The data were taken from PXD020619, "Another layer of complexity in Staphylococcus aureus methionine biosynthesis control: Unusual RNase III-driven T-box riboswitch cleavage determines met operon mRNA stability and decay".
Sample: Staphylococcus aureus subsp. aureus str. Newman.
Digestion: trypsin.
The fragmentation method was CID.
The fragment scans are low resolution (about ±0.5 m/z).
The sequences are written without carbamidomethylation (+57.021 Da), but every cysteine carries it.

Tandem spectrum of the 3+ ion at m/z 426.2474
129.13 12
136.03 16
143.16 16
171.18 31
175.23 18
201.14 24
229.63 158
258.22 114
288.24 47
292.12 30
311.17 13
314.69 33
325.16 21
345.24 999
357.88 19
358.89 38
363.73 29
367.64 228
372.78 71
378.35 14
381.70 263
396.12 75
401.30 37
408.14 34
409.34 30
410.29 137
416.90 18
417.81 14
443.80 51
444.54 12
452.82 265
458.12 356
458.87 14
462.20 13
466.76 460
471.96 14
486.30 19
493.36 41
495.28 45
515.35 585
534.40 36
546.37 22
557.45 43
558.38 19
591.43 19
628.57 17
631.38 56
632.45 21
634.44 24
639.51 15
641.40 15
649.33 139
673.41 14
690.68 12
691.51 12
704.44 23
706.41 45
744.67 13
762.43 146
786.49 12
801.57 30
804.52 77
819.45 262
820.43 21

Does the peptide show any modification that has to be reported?
The answer is no.

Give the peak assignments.
288.24 y2+ +LR; 345.24 y3+ +G; 229.63 y4++ +L; 515.35 y5+ +G; 258.22 y5++; 314.69 y6++ +L; 493.36 y9++ +LED; 557.45 y10++ +K; 292.12 b2+ +YK; 534.40 b4+ +LE; 649.33 b5+ +D; 325.16 b5++; 762.43 b6+ +L; 381.70 b6++; 819.45 b7+ +G; 410.29 b7++; 466.76 b8++ +L; 495.28 b9++ +G; 631.38 b5-H2O+; 632.45 b5-H2O+ M+1; 820.43 b7+ M+1

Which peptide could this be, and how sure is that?
1. YKLEDLGLGLR [99%]

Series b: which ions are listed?
b2, b4, b5, b6, b7, b8 and b9.